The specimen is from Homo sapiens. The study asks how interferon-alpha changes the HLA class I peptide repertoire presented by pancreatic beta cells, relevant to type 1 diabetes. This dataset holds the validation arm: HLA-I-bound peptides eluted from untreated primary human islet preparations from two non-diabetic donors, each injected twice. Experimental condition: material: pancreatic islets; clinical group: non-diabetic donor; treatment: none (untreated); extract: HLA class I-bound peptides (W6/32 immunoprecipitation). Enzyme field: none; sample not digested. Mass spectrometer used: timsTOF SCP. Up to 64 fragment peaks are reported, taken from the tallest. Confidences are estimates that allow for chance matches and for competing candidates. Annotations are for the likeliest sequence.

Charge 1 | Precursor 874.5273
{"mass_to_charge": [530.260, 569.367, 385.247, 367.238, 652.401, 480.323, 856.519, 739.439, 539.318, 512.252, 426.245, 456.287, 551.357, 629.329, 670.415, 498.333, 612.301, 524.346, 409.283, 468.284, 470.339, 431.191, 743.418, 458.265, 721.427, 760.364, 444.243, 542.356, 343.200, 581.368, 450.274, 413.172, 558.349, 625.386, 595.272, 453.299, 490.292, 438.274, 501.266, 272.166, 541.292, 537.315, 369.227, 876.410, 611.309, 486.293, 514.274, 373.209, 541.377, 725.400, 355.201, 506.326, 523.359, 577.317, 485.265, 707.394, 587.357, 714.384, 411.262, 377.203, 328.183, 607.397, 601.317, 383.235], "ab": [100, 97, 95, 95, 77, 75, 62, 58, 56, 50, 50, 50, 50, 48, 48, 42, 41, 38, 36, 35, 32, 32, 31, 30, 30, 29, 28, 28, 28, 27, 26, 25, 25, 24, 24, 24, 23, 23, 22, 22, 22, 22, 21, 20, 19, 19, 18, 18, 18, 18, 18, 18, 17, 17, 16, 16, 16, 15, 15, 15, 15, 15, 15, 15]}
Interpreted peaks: 569.367 = b6, 385.247 = b4, 367.238 = b4-H2O, 652.401 = b7-H2O, 480.323 = b5-H2O, 856.519 = prec-H2O, 739.439 = b8-H2O, 551.357 = b6-H2O, 670.415 = b7, 498.333 = b5, 470.339 = a5, 743.418 = y8-H2O, 343.200 = ASLA internal, 490.292 = y5, 272.166 = LAS internal, 373.209 = SLAT internal, 541.377 = a6, 577.317 = y6, 377.203 = y4
Ranked matches:
1) ILASLATSV - 99%
Mods: none
Chemical formula: C39H71N9O13
Calculated mass: 873.5171 Da
Bond coverage: 5 of 8
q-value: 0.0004
Protein's organism: Homo sapiens
Order not fixed by the main ion series: I1-A3, S8-V9